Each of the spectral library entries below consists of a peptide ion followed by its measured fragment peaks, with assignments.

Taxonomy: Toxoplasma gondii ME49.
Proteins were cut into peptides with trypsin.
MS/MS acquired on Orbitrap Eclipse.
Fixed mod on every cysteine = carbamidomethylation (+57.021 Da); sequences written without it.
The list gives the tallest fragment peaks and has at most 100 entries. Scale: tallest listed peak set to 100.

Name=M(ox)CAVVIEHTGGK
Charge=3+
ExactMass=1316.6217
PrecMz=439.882
Peak m/z | rel. int. | Annotation
101.071 | 1.3 | 
102.055 | 5.7 | E immonium
103.054 | 1.8 | 
110.071 | 7.4 | H immonium
120.080 | 100.0 | 
129.102 | 11.5 | y1-H2O+
130.086 | 3.8 | y1-NH3+
141.102 | 6.1 | 
143.118 | 2.6 | 
147.112 | 5.9 | y1+
155.081 | 9.8 | 
165.069 | 3.2 | 
169.097 | 10.3 | 
171.113 | 1.6 | 
171.149 | 2.1 | 
173.092 | 19.6 | y4-NH3++
173.128 | 1.1 | 
175.119 | 4.6 | 
180.102 | 1.4 | 
181.519 | 2.8 | 
183.060 | 1.0 | 
183.076 | 11.8 | 
185.165 | 2.1 | 
191.117 | 2.7 | 
199.071 | 1.0 | 
199.106 | 1.1 | 
201.087 | 15.0 | 
204.079 | 1.2 | 
207.113 | 1.2 | 
216.134 | 4.3 | 
217.082 | 1.1 | 
217.135 | 2.1 | 
231.122 | 1.2 | 
232.075 | 2.2 | 
234.119 | 1.4 | 
234.145 | 25.5 | 
239.114 | 1.4 | 
244.072 | 1.0 | 
245.128 | 2.3 | 
249.099 | 1.5 | 
250.136 | 1.6 | y5++
257.137 | 1.3 | 
261.156 | 1.6 | y3+
266.142 | 46.2 | 
270.055 | 1.5 | 
288.119 | 1.7 | 
298.104 | 1.3 | 
298.140 | 21.5 | 
300.156 | 1.1 | 
302.151 | 2.3 | 
308.074 | 1.4 | b2+
319.137 | 1.1 | 
327.167 | 1.6 | 
330.143 | 1.4 | 
339.677 | 3.6 | 
345.177 | 15.2 | y4-NH3+
362.202 | 5.4 | y4+
363.187 | 11.6 | 
367.162 | 1.9 | 
371.199 | 2.2 | y7++
379.110 | 3.3 | b3+
380.194 | 1.2 | 
383.193 | 3.5 | 
385.171 | 9.7 | 
398.206 | 1.7 | 
403.184 | 5.1 | 
416.212 | 1.6 | 
418.200 | 1.5 | 
420.733 | 2.4 | y8++
427.191 | 1.7 | 
434.224 | 25.0 | 
444.212 | 1.2 | 
444.283 | 1.6 | 
445.210 | 3.8 | 
478.177 | 2.4 | b4+
481.250 | 2.3 | y5-H2O+
499.261 | 5.4 | y5+
513.265 | 9.7 | 
531.277 | 98.8 | 
555.263 | 1.3 | 
610.296 | 2.5 | y6-H2O+
618.334 | 1.2 | 
619.322 | 1.8 | 
626.307 | 1.8 | 
627.307 | 2.0 | 
628.306 | 7.0 | y6+
660.334 | 2.5 | 
678.343 | 18.4 | 
679.369 | 1.4 | 
697.340 | 2.4 | 
701.391 | 1.7 | 
723.378 | 2.1 | y7-H2O+
741.388 | 8.3 | y7+
747.374 | 2.1 | 
749.381 | 2.1 | 
765.383 | 3.1 | 
840.455 | 4.9 | y8+
850.442 | 1.1 | 
939.528 | 1.3 | y9+
//
Estimated probability: 0.99